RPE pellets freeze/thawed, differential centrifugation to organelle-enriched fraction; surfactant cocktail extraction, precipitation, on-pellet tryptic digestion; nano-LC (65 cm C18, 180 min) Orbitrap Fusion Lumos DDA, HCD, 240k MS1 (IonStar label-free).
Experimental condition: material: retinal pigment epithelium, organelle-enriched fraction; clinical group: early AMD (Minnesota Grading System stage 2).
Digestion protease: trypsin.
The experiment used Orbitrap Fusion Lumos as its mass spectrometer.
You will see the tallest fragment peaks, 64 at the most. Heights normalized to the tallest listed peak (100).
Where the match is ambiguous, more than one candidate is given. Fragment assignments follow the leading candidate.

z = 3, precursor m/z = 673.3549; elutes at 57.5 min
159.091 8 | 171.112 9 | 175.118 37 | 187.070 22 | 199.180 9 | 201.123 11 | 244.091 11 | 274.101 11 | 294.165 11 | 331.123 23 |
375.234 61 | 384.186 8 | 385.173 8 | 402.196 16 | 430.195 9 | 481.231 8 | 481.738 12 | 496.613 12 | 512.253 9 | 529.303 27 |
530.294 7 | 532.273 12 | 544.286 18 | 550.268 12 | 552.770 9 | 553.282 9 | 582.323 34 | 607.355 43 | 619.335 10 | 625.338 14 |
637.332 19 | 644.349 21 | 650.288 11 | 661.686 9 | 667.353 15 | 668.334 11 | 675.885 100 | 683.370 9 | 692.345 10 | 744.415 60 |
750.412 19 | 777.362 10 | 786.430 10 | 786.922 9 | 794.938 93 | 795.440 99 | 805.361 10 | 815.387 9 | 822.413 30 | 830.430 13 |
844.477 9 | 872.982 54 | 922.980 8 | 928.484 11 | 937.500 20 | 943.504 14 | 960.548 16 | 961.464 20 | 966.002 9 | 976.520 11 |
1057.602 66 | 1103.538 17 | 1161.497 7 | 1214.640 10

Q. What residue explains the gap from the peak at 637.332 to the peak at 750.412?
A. Here the gap is 113.080, a match for leucine or isoleucine (L/I) with its residue mass of 113.084.

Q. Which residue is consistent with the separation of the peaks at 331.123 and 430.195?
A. The residue matching the gap of 99.072 is valine (V), residue mass 99.068.

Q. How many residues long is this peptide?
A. The peptide has 18 residues.

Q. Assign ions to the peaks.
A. y11++ (675.885), y13++ M+1 (795.440), y13++ (794.938), y9+ (1057.602), y3+ (375.234), y12++ (744.415), y15++ (872.982), y10++ (607.355), y1+ (175.118), y15+++ (582.323), b15++ (822.413), y9++ (529.303), b4+ (331.123), GE internal (187.070), y17+++ (644.349), b9+ (961.464), y16++ (937.500), y5+ (637.332), y6+ (750.412), a5+ (402.196), y8+ (960.548), precursor-H2O+++ (667.353), y16+++ (625.338), THHR internal (532.273), VT internal (201.123), y16-H2O++ (928.484), GEG internal (244.091), HR internal (294.165), b3+ (274.101), b7-H2O+ (650.288), y13-NH3++ (786.430), b8+ (805.361), a8+ (777.362), PPLLFD internal (683.370), b5+ (430.195), y14++ (844.477), y17++ (966.002), b9++ (481.231)

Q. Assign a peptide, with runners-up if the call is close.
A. SGEGVTHHRPPLLFDLSR 0.99